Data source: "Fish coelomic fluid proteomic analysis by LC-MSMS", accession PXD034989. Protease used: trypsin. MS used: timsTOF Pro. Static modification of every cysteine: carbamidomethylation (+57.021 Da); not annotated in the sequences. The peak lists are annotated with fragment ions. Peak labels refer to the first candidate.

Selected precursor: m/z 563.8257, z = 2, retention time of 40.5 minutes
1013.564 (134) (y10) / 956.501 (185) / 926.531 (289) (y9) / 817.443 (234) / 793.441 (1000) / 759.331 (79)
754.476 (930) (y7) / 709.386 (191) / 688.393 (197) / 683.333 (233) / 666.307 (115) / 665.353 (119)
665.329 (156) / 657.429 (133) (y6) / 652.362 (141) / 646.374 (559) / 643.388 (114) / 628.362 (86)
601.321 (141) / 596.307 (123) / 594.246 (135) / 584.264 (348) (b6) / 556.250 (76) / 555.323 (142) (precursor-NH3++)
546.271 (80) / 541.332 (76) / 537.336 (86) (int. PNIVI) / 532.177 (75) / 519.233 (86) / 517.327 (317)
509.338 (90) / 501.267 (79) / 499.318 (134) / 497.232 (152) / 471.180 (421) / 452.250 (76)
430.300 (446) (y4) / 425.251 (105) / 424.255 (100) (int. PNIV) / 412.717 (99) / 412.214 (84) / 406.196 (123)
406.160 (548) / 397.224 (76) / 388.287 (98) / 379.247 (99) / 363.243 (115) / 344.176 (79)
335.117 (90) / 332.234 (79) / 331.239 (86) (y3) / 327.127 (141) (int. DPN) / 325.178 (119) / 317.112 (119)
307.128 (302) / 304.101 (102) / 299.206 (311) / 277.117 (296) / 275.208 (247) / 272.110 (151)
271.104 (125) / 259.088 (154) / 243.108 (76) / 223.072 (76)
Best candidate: LSGDPNIVIAK
Certainty: very high, 99%
Modifications: none
Explained intensity: 24%
Cleavages seen: 7 of 10
Precursor neutral mass: 1125.637 Da